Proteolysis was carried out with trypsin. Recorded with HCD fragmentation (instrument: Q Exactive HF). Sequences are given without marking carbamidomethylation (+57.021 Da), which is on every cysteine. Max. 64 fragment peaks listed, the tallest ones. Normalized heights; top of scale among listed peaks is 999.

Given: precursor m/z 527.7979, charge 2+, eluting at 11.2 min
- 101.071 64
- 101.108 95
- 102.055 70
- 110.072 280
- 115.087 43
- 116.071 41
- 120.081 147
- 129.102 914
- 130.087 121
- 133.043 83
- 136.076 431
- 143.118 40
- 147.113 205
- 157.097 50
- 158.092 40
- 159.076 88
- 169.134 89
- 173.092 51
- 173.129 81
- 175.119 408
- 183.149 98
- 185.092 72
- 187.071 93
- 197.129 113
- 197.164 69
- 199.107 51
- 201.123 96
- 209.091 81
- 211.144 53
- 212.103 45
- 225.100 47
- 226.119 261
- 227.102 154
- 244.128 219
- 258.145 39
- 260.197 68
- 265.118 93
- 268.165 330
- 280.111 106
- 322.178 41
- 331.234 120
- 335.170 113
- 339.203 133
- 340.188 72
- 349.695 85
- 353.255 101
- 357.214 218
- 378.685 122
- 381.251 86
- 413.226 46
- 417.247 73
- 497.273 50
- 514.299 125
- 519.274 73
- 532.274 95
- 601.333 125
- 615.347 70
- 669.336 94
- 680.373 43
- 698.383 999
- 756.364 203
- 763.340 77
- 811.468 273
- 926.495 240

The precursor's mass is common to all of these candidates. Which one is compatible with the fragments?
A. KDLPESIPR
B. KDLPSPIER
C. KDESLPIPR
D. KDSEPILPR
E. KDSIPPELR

Candidate B.

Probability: 0.99
What each peak is: 698.38 = y6+, 175.12 = y1+, 811.47 = y7+, 226.12 = b2-H2O+, 926.50 = y8+, 244.13 = b2+, 357.21 = b3+, 227.10 = b2-NH3+, 339.20 = b3-H2O+, 514.30 = y4+, 601.33 = y5+, 101.11 = a1+, 349.70 = y6++, 417.25 = y3+, 340.19 = b3-NH3+, 102.06 = immonium E, 497.27 = y4-NH3+, 680.37 = y6-H2O+, 158.09 = y1-NH3+